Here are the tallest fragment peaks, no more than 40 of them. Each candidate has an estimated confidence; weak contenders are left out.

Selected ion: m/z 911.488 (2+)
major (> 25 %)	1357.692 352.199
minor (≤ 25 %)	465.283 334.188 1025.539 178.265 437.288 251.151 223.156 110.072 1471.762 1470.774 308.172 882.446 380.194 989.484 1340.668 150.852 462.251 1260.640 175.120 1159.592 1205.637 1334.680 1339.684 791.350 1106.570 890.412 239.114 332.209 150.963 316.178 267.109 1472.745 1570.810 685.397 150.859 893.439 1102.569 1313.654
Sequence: ITHIPTGIVVAC[+57.0215]QQER
Probability: 99%
Molecular formula: C78H132N24O24S | Calculated monoisotopic mass: 1820.9567 Da | Explained intensity: 79% | Cleavages seen: 9 of 15 | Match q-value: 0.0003 | From protein: Peptide chain release factor 2 (prfB, Q2K9N9) | Species: Rhizobium etli
Fragment matches:
110.072  imm(H)
175.120  y1
223.156  internal-HI-CO
239.114  internal-TH
251.151  internal-HI
334.188  b3-H2O
352.199  b3
437.288  a4
465.283  b4
791.350  y6
890.412  y7
989.484  y8
1102.569  y9
1159.592  y10
1260.640  y11
1339.684  y12-H2O
1340.668  y12-NH3
1357.692  y12
1470.774  y13

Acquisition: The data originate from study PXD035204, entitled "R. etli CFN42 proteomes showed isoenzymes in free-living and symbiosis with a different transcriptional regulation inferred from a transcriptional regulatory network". The origin of the sample is Rhizobium etli CFN 42. Peptides were generated by digestion with trypsin. The instrument was LTQ, and the fragmentation method was HCD.